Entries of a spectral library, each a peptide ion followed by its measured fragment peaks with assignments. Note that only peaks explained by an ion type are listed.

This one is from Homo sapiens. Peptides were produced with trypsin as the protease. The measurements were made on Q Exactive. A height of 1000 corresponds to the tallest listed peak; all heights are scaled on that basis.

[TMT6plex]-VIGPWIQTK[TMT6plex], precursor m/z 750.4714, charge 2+
1. 101.071 14 = immonium Q
2. 155.081 36 = int GP
3. 159.091 55 = immonium W
4. 230.170 1000 = whole tag
5. 242.150 13 = int IQ
6. 256.144 71 = int PW-CO
7. 284.139 84 = int PW
8. 301.243 395 = a1
9. 329.238 549 = b1
10. 341.160 114 = int GPW
11. 376.276 189 = y1
12. 397.224 22 = int PWI
13. 414.328 50 = a2
14. 442.323 207 = b2
15. 454.245 46 = int IGPW
16. 459.312 15 = y2-H2O
17. 477.323 169 = y2
18. 499.345 165 = b3
19. 587.372 22 = y3-H2O
20. 588.356 53 = y3-NH3
21. 596.394 13 = b4
22. 605.382 188 = y3
23. 718.466 129 = y4
24. 754.482 163 = a5
25. 782.476 117 = b5
26. 867.569 48 = a6
27. 895.560 59 = b6
28. 904.544 35 = y5
29. 1001.601 70 = y6
30. 1023.622 35 = b7
31. 1040.606 15 = y7-H2O
32. 1058.622 135 = y7
33. 1124.672 15 = b8
34. 1171.704 83 = y8
Reliability: confident

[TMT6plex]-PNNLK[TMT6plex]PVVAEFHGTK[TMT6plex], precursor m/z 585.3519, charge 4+
1. 102.055 43 = immonium E
2. 110.072 1000 = immonium H
3. 120.081 353 = immonium F
4. 167.093 45 = int HG-CO
5. 195.088 93 = int HG
6. 230.170 951 = whole tag
7. 257.140 45 = int FH-CO
8. 285.135 66 = int FH
9. 296.197 53 = int PVV
10. 327.201 28 = y4-H2O^2
11. 367.234 48 = int PVVA
12. 376.276 230 = y1
13. 441.266 101 = b2
14. 459.314 29 = y2-H2O
15. 471.350 30 = int LK[TMT6plex]
16. 477.324 199 = y2
17. 516.335 89 = y3-H2O
18. 527.313 63 = a3
19. 534.345 835 = y3
20. 555.309 286 = b3
21. 640.399 82 = a4
22. 668.394 161 = b4
23. 671.405 261 = y4
24. 818.471 39 = y5
25. 997.658 171 = a5
26. 1025.651 610 = b5
27. 1122.707 37 = b6
28. 1193.778 279 = a7
29. 1221.772 458 = b7
30. 1292.847 101 = a8
31. 1320.842 319 = b8
32. 1363.883 35 = a9
33. 1391.879 217 = b9
34. 1492.924 87 = a10
35. 1520.922 156 = b10
Reliability: confident

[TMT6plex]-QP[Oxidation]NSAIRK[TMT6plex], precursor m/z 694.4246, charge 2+
1. 200.102 24 = int P[Oxidation]N-CO
2. 228.097 51 = int P[Oxidation]N
3. 230.170 1000 = whole tag
4. 297.119 15 = int P[Oxidation]NS-H2O
5. 315.129 66 = int P[Oxidation]NS
6. 330.234 478 = a1
7. 358.229 371 = b1
8. 376.276 243 = y1
9. 386.167 105 = int P[Oxidation]NSA
10. 499.251 35 = int P[Oxidation]NSAI
11. 515.349 95 = y2-NH3
12. 532.377 34 = y2
13. 585.319 45 = b3
14. 628.433 62 = y3-NH3
15. 655.353 44 = int P[Oxidation]NSAIR
16. 672.351 52 = b4
17. 699.472 36 = y4-NH3
18. 715.392 29 = a5
19. 716.501 15 = y4
20. 743.388 72 = b5
21. 786.503 51 = y5-NH3
22. 803.531 24 = y5
23. 900.547 46 = y6-NH3
24. 917.572 19 = y6
25. 1013.593 323 = y7-NH3
26. 1030.615 494 = y7
Reliability: probable

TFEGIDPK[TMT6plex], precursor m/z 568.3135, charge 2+
1. 102.055 13 = immonium E
2. 120.081 92 = immonium F
3. 169.061 14 = int EG-H2O
4. 187.072 26 = int EG
5. 221.129 571 = a2
6. 229.118 12 = int ID
7. 230.170 94 = whole tag
8. 249.124 168 = b2
9. 277.118 47 = int FE
10. 282.145 18 = int EGI-H2O
11. 286.140 11 = int GID
12. 300.156 11 = int EGI
13. 334.140 29 = int FEG
14. 376.276 126 = y1
15. 378.165 12 = b3
16. 417.177 14 = b4-H2O
17. 435.187 20 = b4
18. 473.329 1000 = y2
19. 588.355 80 = y3
20. 701.436 14 = y4
21. 758.460 38 = y5
22. 869.491 11 = y6-H2O
23. 887.505 28 = y6
Reliability: confident